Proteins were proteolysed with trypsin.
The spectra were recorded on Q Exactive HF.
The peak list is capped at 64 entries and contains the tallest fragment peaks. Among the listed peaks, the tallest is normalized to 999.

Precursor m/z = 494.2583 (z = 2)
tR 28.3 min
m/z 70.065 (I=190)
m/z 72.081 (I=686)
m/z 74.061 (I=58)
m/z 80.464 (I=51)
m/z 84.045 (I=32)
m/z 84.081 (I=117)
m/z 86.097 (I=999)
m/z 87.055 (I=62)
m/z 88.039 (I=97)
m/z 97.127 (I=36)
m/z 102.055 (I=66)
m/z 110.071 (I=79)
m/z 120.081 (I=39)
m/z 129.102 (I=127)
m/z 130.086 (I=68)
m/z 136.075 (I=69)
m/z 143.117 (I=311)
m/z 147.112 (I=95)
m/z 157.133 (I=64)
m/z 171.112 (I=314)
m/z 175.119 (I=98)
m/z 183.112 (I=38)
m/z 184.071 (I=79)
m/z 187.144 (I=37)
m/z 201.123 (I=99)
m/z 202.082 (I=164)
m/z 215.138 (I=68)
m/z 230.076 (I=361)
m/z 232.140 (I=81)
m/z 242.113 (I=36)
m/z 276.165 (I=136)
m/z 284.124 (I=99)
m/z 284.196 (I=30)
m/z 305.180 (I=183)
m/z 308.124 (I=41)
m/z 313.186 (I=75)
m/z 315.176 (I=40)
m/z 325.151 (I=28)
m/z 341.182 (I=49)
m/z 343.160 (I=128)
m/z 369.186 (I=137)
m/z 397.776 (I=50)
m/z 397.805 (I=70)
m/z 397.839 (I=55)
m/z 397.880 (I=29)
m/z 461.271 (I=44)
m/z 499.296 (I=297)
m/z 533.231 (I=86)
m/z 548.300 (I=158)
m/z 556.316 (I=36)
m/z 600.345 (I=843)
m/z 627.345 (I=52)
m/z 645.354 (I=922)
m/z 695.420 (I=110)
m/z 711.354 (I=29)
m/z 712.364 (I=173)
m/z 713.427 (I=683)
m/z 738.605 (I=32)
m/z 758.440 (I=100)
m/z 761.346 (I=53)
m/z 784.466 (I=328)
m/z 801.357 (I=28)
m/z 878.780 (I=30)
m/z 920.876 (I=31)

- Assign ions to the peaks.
  y1 at 147.112; y3 at 305.180; y5 at 461.271; y6 at 548.300; y7 at 645.354; y8 at 758.440; b2 at 230.076; b3 at 343.160; y1-H2O at 129.102; y1-NH3 at 130.086; y2-NH3 at 201.123; y7-H2O at 627.345; b3-H2O at 325.151; a1 at 87.055; a2 at 202.082; int(PSG) at 242.113; int(PSGV) at 341.182; immonium P at 70.065; immonium V at 72.081; immonium K-NH3 at 84.081; immonium L/I at 86.097; immonium D at 88.039

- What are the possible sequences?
  NDLPSGVSAK (0.99)

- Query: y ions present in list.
  y1, y3, y5, y6, y7 and y8.

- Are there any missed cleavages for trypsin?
  No missed cleavages.